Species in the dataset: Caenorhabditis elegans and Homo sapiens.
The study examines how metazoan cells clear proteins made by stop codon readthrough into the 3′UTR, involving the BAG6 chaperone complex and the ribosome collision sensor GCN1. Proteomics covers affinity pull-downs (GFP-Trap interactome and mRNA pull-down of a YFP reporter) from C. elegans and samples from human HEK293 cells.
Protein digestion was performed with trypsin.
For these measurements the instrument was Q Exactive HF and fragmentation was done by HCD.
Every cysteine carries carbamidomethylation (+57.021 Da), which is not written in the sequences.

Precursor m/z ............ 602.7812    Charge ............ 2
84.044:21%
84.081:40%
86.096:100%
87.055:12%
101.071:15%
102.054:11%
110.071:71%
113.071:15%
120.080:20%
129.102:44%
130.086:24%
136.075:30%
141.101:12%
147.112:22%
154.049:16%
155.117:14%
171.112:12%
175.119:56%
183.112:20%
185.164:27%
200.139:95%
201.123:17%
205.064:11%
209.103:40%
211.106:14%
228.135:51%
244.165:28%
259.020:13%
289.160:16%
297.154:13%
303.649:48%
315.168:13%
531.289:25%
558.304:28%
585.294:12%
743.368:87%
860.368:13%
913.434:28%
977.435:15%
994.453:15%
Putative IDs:
#1 NLSM[Oxidation]PDLENR (0.99)
Modifications: oxidation on M4; Precursor error: -6.3 ppm; Share of listed intensity explained: 51%; Bond coverage: 6 of 9; Source protein: Beta-2-syntrophin (SNTB2, Q13425); Residues: 256-265; Taxon: Homo sapiens
Fragment matches:
m/z 175.119: y1
m/z 289.160: y2
m/z 531.289: y4
m/z 743.368: y6
m/z 977.435: y8
m/z 228.135: b2
m/z 315.168: b3
m/z 913.434: y8-64
m/z 211.106: b2-17
m/z 297.154: b3-18
m/z 87.055: a1
m/z 200.139: a2
m/z 183.112: internal-LS-18
m/z 201.123: internal-LS
m/z 84.044: imm(E-18)
m/z 86.096: imm(L/I)
m/z 102.054: imm(E)